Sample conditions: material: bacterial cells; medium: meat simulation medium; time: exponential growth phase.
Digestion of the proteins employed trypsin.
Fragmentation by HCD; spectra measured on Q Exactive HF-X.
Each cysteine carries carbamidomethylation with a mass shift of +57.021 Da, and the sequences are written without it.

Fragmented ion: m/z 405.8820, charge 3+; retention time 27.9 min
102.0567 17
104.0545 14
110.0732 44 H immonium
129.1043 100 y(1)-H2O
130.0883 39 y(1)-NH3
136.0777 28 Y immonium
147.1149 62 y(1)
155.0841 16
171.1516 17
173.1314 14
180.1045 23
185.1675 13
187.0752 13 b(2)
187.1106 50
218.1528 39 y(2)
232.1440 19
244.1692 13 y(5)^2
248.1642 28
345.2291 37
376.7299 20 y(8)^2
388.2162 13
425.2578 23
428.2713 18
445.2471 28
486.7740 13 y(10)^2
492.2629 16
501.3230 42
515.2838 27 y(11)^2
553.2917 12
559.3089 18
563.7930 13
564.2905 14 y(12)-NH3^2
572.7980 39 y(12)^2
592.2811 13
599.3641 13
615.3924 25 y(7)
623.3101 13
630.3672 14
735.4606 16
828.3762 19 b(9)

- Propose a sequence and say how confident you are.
    AN(+0.98)GYGHGAVAVAK, 99%

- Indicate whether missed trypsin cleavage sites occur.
  None present.